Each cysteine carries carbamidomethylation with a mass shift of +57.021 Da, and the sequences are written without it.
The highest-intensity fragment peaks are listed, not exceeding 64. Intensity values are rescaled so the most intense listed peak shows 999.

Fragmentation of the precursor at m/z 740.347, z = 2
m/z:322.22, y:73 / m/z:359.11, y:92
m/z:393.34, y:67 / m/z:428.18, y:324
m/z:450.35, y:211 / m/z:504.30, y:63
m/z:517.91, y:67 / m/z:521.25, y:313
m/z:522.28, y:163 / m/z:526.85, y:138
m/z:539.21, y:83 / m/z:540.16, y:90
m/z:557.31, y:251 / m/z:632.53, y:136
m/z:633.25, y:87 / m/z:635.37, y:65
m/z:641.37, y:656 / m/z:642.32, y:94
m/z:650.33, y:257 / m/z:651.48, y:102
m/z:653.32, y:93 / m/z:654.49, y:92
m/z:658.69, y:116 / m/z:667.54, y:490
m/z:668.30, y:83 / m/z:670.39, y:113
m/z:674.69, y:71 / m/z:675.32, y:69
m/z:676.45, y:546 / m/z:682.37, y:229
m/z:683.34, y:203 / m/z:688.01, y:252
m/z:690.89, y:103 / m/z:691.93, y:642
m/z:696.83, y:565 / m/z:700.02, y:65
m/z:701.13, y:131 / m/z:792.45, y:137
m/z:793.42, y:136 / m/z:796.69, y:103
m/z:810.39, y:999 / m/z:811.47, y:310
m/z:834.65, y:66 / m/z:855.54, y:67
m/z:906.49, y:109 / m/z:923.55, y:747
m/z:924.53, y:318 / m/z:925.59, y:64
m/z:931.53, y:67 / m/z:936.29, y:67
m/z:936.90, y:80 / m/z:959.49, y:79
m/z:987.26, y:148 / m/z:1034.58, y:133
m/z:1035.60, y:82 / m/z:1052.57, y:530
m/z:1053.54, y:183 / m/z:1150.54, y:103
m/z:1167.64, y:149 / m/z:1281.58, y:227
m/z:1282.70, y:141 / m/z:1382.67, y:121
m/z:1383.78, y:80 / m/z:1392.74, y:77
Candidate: PTNDEICEAFRK 0.99
Formula: C62H98N18O22S; Monoisotopic mass: 1478.6824 Da; Intensity explained: 67%; Bonds covered: 10 of 11; Termini: one end was not made by the enzyme; Residues the ladder does not order: F10-R11
Fragment annotation: 450.35: y3; 521.25: y4; 650.33: y5; 810.39: y6; 923.55: y7; 1052.57: y8; 526.85: y8(2+); 1167.64: y9; 1281.58: y10; 641.37: y10(2+); 1382.67: y11; 691.93: y11(2+); 428.18: b4; 557.31: b5; 670.39: b6; 959.49: b8; 667.54: b11(2+); 504.30: y4-17; 792.45: y6-18; 906.49: y7-17; 1034.58: y8-18; 517.91: y8-18(2+); 1150.54: y9-17; 539.21: b5-18; 540.16: b5-17; 653.32: b6-17; 931.53: a8; 651.48: y5 M+1; 811.47: y6 M+1; 924.53: y7 M+1; 1035.60: y8-18 M+1; 1053.54: y8 M+1; 1282.70: y10 M+1; 1383.78: y11 M+1

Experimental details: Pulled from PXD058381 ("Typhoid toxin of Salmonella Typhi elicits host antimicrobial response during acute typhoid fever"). Organism: Homo sapiens. Conditions of this sample: material: blood plasma, immunodepleted of 14 abundant proteins. Proteolysis: trypsin. Instrument: LTQ Orbitrap Elite, CID. Expect fragment mass errors of up to 0.5 m/z.